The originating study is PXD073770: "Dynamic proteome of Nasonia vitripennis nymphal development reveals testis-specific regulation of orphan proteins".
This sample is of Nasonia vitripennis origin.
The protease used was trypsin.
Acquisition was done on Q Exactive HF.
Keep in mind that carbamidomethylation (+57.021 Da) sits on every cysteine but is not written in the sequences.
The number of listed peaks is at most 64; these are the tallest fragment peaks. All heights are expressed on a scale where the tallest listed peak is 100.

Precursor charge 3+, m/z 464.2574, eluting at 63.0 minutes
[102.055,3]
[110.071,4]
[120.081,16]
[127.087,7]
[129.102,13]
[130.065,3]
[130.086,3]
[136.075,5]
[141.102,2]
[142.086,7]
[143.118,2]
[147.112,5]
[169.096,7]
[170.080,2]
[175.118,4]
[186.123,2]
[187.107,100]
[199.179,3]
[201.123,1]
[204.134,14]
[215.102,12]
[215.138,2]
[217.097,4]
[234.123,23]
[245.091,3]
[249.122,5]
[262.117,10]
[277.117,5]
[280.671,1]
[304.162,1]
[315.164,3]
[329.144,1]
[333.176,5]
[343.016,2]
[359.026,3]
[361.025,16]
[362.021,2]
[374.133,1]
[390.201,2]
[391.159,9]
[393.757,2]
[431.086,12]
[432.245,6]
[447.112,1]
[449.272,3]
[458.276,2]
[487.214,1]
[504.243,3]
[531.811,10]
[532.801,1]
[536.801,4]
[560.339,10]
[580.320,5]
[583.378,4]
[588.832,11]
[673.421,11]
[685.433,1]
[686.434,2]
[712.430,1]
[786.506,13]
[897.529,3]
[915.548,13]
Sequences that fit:
- DVNFELIKVEGK: secure, 99%
Modifications: none
Calculated mass: 1389.7504 Da
Precursor error: -0.0 ppm
Matched intensity: 75%
From protein: T-complex protein 1 subunit epsilon (100115898, A0A7M7G6V9)
Residues: 204-215
Neutral mass: 1389.750 Da
Ions assigned: immonium E (102.055) | immonium F (120.081) | y1-18 (129.102) | y1-17 (130.086) | y1 (147.112) | y2-18 (186.123) | a2 (187.107) | y2 (204.134) | b2 (215.102) | internal-NF-28 (234.123) | internal-FE-28 (249.122) | internal-NF (262.117) | internal-FE (277.117) | y5(2+) (280.671) | y3-18 (315.164) | b3 (329.144) | y3 (333.176) | internal-FEL (390.201) | internal-NFE (391.159) | y7(2+) (393.757) | y4 (432.245) | y8-18(2+) (449.272) | y8(2+) (458.276) | internal-NFEL (504.243) | y9(2+) (531.811) | y5 (560.339) | y10-17(2+) (580.320) | y10(2+) (588.832) | y6 (673.421) | y7 (786.506) | y8-18 (897.529) | y8 (915.548)